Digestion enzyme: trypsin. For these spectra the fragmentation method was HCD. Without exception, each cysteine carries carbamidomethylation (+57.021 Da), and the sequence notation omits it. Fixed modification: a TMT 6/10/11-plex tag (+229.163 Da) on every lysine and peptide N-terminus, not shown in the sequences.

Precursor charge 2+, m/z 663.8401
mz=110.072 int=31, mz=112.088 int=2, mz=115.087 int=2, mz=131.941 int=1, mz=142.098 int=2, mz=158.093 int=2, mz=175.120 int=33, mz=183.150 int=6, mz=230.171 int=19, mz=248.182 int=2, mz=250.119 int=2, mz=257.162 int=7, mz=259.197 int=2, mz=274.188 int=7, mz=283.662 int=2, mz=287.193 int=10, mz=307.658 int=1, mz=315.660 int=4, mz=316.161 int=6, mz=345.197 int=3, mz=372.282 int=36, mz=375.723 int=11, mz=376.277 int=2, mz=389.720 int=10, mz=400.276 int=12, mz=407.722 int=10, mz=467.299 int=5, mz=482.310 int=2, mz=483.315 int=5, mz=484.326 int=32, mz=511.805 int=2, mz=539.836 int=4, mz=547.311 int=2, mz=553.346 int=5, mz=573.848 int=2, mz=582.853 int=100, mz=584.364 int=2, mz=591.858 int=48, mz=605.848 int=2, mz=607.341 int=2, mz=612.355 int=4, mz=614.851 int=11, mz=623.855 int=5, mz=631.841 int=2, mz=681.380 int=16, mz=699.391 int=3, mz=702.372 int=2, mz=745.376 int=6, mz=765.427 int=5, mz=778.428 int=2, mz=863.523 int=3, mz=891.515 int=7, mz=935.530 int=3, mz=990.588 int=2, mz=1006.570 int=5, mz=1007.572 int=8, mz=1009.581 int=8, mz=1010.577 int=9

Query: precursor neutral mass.
It is 1325.666 Da, since (m/z − 1.00728) × 2 gives that value.

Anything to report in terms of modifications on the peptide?
Yes. Modification(s): oxidation on M3 and phosphorylation on S5.

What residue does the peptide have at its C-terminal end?
R, arginine.

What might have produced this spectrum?
GIM(ox)ES(ph)PIVR - secure, 99%

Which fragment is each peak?
372.282: a2; 175.120: y1; 484.326: y4; 230.171: cleaved tag; 400.276: b2; 614.851: precursor-98^2; 287.193: b1; 257.162: y2-17; 274.188: y2; 745.376: b5-98; 467.299: y4-17; 483.315: b3-64; 553.346: y5-98; 612.355: b4-64; 112.088: R-17 immonium; 547.311: b3; 631.841: precursor-64^2; 158.093: y1-17; 259.197: a1

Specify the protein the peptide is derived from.
MAGUK p55 subfamily member 2 (Mpp2, Q9WV34), residues 38 to 46.

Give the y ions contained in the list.
y1, y2 and y4.

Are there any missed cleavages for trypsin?
There are none.

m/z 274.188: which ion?
The ion y2 accounts for m/z 274.188: the last 2 residues (VR), charge 1+.